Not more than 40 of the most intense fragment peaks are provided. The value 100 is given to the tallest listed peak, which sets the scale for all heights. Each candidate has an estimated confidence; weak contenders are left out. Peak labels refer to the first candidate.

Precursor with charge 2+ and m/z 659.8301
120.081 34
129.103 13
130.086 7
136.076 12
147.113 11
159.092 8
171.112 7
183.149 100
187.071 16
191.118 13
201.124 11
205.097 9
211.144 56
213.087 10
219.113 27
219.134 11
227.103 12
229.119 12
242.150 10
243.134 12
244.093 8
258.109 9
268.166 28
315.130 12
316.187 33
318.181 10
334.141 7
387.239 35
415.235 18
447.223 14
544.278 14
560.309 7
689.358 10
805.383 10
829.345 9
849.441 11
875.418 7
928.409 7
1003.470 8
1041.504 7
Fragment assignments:
219.134 y(2)
316.187 y(3)
219.113 b(2)
318.181 b(3)
447.223 b(4)
560.309 b(5)
689.358 b(6)
875.418 b(8)
1003.470 b(9)
201.124 y(2)-H2O
191.118 a(2)
315.130 internal-GEQ
120.081 imm F
Candidate: FAVELEGEQPIS
Assignment confidence: almost certain
Also possible: none found
Monoisotopic mass: 1317.6452 Da
Error: +0.3 ppm
Matched intensity: 30%
Bond coverage: 8 of 11
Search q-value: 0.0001
From protein: Delta-1-pyrroline-5-carboxylate dehydrogenase, mitochondrial (Aldh4a1, Q8CHT0)
Location: 175-186
Organism: Mus musculus
Measured neutral mass: 1317.646 Da
Cleavage: one end was not made by the enzyme
Residues the ladder does not order: F1-A2, G7-E8, I11-S12

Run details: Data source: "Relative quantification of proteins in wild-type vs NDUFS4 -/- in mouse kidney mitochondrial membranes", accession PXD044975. Material from Mus musculus was analysed. Sample details: material: kidney mitochondrial membranes; genotype: Ndufs4 knockout (-/-); health: Leigh syndrome model; time: age 4-5 weeks. Cleavage enzyme: trypsin. The fragmentation method was HCD, and the measurements were made on Q Exactive HF.